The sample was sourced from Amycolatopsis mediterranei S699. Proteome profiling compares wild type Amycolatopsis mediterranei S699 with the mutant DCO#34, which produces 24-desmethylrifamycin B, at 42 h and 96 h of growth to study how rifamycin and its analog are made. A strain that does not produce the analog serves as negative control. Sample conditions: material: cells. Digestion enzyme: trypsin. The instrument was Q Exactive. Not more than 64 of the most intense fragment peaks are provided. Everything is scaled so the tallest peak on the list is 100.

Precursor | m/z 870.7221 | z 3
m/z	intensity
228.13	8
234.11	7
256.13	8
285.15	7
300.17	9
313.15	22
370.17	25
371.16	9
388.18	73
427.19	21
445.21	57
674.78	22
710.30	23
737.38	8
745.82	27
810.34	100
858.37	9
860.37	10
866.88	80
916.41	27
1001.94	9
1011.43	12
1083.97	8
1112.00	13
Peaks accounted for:
y2 +TN	234.11
y4 +PG	388.18
y5 +G	445.21
b2 +WL	300.17
b9	1011.43
b12(2+) +AHE	674.78
b13(2+) +A	710.30
b14(2+) +A	745.82
b15(2+) +E	810.34
b16(2+) +L	866.88
b17(2+) +V	916.41
b20(2+) +GGG	1001.94
b22(2+) +YG	1112.00
y4-H2O	370.17
y4-NH3	371.16
y5-H2O	427.19
internal PGT	256.13
internal GPGT	313.15
Rank 1: WLAEHGDSDAHEAAELVGGGYGPGTN
Conf.: probable
Molecular formula: C112H160N32O41; Theoretical neutral mass: 2609.1419 Da; Precursor mass error: +1.0 ppm; Bond coverage: 12 of 25; Taxon: Amycolatopsis mediterranei; Neutral mass: 2609.144 Da